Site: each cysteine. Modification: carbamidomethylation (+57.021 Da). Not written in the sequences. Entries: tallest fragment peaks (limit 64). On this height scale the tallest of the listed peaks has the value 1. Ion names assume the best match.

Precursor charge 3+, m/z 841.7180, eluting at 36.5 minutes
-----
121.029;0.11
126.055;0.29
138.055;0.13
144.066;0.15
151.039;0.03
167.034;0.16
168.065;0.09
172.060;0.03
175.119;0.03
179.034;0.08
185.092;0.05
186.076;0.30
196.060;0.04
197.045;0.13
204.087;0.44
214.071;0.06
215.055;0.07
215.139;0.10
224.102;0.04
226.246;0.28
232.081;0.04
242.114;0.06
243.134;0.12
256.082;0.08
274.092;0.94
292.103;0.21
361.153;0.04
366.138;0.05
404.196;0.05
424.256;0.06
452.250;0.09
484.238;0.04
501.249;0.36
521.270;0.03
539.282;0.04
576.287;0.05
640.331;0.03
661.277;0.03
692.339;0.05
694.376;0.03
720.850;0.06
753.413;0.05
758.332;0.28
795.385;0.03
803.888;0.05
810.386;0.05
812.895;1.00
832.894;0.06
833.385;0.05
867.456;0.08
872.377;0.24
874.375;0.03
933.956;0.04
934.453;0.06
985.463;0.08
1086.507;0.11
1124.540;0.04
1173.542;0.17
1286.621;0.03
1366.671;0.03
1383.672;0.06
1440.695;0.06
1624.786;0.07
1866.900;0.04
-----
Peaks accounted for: y3 +PCK (404.196), y4 +P (501.249), y5 +C (661.277), y6 +P (758.332), y7 +N (872.377), y8 +I (985.463), y9 +T (1086.507), y10 +S (1173.542), y11 +I (1286.621), y12 +P (1383.672), y12++ (692.339), y13 +G (1440.695), y13++ (720.850), y15 +PS (1624.786), y15++ (812.895), b2 +LE (243.134), b5 +PSG (484.238), b7 +PI (694.376), b13 (1366.671), y15-H2O++ (803.888), a2 (215.139), oxonium HexNAc fragment (138.055), oxonium HexNAc fragment (144.066), oxonium HexNAc-2H2O (168.065), oxonium HexNAc-H2O (186.076), oxonium HexNAc (204.087), oxonium NeuAc-H2O (274.092), oxonium NeuAc (292.103), oxonium HexHexNAc (366.138), Y0++ (933.956), Y0 (1866.900), internal-PS (185.092), internal-PSG-H2O (224.102), internal-PSG (242.114), internal-PSGPI (452.250), internal-PSGPIS (539.282), Y0++ M+1 (934.453)
Call: LEPSGPISTINPCPPCK with O-linked sugar of composition HexNAc1Hex1NeuAc1 (+656.228 Da); the site is not settled
Chance of being right: 0.90
Not ruled out: none in contention

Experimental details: Taxonomy: Homo sapiens. Tissue homogenates; tau immunoprecipitated with antibody cocktail, reduced/alkylated, on-bead trypsin digestion, HLB desalting; nanoLC C18 (HSS T3) 55 min gradient on Orbitrap Exploris 480, positive mode DDA with HCD. Sample details: material: spinal cord. Protease: trypsin. Instrument = Orbitrap Exploris 480; fragmentation = HCD.